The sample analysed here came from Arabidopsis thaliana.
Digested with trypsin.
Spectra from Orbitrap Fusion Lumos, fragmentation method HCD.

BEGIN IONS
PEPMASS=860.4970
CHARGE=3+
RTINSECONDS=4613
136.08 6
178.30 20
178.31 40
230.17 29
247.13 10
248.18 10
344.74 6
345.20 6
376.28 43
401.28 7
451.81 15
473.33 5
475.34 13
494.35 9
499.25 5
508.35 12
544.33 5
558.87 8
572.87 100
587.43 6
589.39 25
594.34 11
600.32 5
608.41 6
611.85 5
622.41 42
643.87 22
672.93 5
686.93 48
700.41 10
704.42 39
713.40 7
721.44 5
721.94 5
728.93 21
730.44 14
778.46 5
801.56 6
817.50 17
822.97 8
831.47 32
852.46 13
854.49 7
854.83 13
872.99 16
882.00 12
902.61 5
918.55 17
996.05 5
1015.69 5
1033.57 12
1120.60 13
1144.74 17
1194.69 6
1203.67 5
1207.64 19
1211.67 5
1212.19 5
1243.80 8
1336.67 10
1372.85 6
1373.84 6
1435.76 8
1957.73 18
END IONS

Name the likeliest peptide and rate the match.
1) [TMT6plex]-K[TMT6plex]TITLEVESSDTIDNVK[TMT6plex] (99%)

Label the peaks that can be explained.
230.17 is whole tag; 344.74 is b2^2; 376.28 is y1; 401.28 is b3^2; 451.81 is b4^2; 475.34 is y2; 508.35 is b5^2; 572.87 is b6^2; 587.43 is b1; 589.39 is y3; 622.41 is b7^2; 686.93 is b8^2; 704.42 is y4; 721.44 is b9-H2O^2; 721.94 is b9-H2O^2+i; 730.44 is b9^2; 801.56 is b3; 817.50 is y5; 831.47 is b11^2; 854.49 is p-H2O^3; 854.83 is p-NH3^3; 872.99 is b12-H2O^2; 882.00 is b12^2; 902.61 is b4; 918.55 is y6; 996.05 is b14^2; 1015.69 is b5; 1033.57 is y7; 1120.60 is y8; 1144.74 is b6; 1207.64 is y9; 1243.80 is b7; 1336.67 is y10; 1372.85 is b8; 1373.84 is b8+i; 1435.76 is y11